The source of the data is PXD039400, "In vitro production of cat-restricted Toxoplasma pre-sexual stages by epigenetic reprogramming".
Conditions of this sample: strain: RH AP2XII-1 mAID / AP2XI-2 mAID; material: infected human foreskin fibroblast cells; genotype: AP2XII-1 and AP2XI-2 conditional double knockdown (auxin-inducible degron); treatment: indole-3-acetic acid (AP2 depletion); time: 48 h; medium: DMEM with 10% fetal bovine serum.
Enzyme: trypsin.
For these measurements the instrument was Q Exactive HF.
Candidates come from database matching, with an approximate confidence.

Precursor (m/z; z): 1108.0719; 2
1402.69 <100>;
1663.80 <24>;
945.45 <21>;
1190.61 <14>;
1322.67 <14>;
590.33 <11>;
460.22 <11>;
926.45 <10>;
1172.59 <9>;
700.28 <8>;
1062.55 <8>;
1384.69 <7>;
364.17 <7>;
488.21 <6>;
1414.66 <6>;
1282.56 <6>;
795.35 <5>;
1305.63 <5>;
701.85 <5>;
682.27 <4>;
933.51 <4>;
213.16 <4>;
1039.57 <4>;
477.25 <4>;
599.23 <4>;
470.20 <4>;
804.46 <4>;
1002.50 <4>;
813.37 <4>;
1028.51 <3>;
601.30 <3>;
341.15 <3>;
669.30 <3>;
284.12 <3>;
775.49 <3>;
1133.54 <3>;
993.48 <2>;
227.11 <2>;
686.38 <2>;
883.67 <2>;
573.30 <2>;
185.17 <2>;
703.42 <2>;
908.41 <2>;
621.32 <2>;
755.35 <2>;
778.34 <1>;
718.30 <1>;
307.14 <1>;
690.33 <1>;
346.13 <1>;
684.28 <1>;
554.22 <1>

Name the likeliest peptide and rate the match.
LVIPEGGFPDQEETILLGC(+57.02)K
Reliability: 99%
Not ruled out: -

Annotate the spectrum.
y12 = 1402.69, y15 = 1663.80, y17^2 = 945.45, y10 = 1190.61, y5 = 590.33, y4-NH3 = 460.22, y10-H2O = 1172.59, internal PDQEET = 700.28, y9 = 1062.55, y12-H2O = 1384.69, y3 = 364.17, internal FPDQ = 488.21, y11 = 1305.63, y12^2 = 701.85, y8 = 933.51, b2 = 213.16, y4 = 477.25, internal PDQEE = 599.23, y7 = 804.46, internal PDQ = 341.15, internal PEG = 284.12, y18-NH3^2 = 993.48, internal PE = 227.11, a2 = 185.17, y6 = 703.42, y2 = 307.14

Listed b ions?
b2.

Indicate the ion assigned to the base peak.
m/z 1402.69, ion y12, the last 12 residues (PDQEETILLGCK), charge 1+.